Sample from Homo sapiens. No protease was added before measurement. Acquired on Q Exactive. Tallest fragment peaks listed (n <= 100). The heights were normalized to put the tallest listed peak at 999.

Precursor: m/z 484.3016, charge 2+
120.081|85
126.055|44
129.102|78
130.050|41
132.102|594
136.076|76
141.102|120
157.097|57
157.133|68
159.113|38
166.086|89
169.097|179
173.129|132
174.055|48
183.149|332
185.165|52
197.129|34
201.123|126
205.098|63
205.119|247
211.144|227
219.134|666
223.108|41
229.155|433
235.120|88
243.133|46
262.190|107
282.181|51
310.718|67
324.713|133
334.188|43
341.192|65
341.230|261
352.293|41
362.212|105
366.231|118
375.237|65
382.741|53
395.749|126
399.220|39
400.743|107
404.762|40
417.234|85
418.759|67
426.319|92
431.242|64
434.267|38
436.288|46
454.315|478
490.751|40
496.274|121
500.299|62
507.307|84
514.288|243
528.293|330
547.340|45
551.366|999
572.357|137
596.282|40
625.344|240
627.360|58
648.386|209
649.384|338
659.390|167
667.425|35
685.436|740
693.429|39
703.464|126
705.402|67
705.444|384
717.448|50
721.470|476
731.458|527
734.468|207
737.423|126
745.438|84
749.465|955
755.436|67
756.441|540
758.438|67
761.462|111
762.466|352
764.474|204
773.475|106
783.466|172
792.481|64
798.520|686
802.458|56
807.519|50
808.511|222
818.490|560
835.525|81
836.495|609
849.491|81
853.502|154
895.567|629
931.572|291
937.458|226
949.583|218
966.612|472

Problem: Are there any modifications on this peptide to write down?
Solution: No, none.

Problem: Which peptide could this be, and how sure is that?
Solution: ALRLPPTSL
Confidence in the match: secure
Alternatives: nothing close

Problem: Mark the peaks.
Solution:
b5	551.366
b7	749.465
y2	219.134
b8	836.495
y1	132.102
b8-H2O	818.490
b7-H2O	731.458
b4	454.315
a7	721.470
b3	341.230
y5	514.288
y7	783.466
b6++	324.713
y2-H2O	201.123
y5-H2O	496.274
b7-H2O++	366.231
a4	426.319
y4	417.234
a2	157.133
b7++	375.237
y4-H2O	399.220

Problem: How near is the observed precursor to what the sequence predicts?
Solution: The calculated m/z equals 484.3004; accordingly, the error equals +2.5 ppm.

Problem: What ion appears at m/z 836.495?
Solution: m/z 836.495 is labelled b8, which refers to the first 8 residues (ALRLPPTS), charge 1+.

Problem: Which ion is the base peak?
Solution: The ion observed at m/z 551.366 is b5. It represents the first 5 residues (ALRLP), charge 1+.